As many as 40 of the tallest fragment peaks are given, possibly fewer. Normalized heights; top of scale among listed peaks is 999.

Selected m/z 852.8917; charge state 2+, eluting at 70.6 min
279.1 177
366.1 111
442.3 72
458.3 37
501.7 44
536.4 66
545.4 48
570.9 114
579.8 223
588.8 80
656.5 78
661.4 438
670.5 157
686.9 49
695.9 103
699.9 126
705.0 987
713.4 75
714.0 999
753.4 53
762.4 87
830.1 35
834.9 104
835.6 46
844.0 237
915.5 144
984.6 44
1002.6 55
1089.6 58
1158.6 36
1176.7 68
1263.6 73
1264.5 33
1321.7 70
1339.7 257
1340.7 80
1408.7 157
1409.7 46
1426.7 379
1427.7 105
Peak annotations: y(2) +PY (279.1), y(3) +S (366.1), y(13) (1263.6), b(1) +(+304.21)-H (442.3), b(7) (915.5), b(7)^2 (458.3), b(8) +S (1002.6), b(9) +S (1089.6), b(9)^2 (545.4), b(10) +S (1176.7), b(10)^2 (588.8), b(11) +Y (1339.7), b(11)^2 (670.5), b(12) +S (1426.7), b(12)^2 (714.0), b(13)^2 +P (762.4), b(5)-17 (713.4), b(8)-18 (984.6), b(10)-18 (1158.6), b(10)-18^2 (579.8), b(11)-18 (1321.7), b(11)-18^2 (661.4), b(12)-18 (1408.7), b(12)-18^2 (705.0), prec-18^2 (844.0), y(13) M+1 (1264.5), b(11) M+1 (1340.7), b(12) M+1 (1427.7)
Assignment: (+304.21)-HGSGSGQSSSYSPY
P(correct): 0.99
Molecular formula: C66[13C]7H106N18[15N]2O27 | Error: -1.4 ppm | From protein: Hornerin (HRNR, Q86YZ3) | Protein's organism: Homo sapiens | Measured neutral mass: 1703.769 Da | Termini: one end was not made by the enzyme | Residues the ladder does not order: G2-Q7

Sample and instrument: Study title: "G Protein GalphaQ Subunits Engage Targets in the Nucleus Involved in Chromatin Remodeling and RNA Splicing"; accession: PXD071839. The sample material stems from Homo sapiens. Sample conditions: strain: HEK293A; material: cells; extract: streptavidin pulldown of biotinylated proteins; multiplexed conditions: Galphaq(Q209L)-TurboID, Galphaq(wild type)-TurboID, TurboID-CaaX control. Peptides were generated by digestion with trypsin. Acquired on Orbitrap Fusion with CID. The fragment scans are low resolution (about ±0.5 m/z).